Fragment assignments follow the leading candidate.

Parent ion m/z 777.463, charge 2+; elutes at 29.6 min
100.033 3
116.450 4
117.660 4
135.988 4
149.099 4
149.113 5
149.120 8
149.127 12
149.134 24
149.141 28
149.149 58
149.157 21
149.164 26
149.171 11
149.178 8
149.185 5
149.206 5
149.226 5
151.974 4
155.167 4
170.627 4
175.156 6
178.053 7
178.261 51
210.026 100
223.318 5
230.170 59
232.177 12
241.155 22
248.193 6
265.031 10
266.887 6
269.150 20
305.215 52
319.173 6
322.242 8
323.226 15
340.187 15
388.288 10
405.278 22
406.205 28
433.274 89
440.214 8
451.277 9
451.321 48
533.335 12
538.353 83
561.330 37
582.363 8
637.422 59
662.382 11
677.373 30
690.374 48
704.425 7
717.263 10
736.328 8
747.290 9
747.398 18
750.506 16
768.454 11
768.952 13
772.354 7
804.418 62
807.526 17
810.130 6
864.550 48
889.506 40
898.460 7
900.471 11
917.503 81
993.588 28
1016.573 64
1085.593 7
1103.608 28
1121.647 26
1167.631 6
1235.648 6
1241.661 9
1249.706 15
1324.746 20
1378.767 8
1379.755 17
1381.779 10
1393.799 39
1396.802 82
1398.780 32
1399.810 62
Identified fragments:
433.27,b1
538.35,y2
917.50,b6
1016.57,b7
804.42,b5
637.42,y3
305.22,cleaved tag
690.37,b3
451.32,y1
864.55,y6
889.51,a6
561.33,b2
993.59,y7
1103.61,b8
1121.65,y8
405.28,a1
747.40,b4
807.53,y5
750.51,y4
768.95,p-NH3++
533.34,a2
768.45,p-H2O++
662.38,a3
900.47,b6-NH3
1085.59,b8-H2O
Best match: (+304.21)-QQEGGIVSK(+304.21)
Est. probability: 0.99
Also possible: none close
Theoretical neutral mass: 1552.9070 Da; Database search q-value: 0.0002; Protein: Heat shock protein beta-8 (Hspb8, Q9JK92); Precursor neutral mass: 1552.911 Da; Stretches of unproven order: none

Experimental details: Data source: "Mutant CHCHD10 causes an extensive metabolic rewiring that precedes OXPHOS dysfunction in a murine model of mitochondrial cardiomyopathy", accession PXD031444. Organism: Mus musculus. The sample: material: heart. The digestion used trypsin. Which instrument and fragmentation? Orbitrap Fusion Lumos and HCD.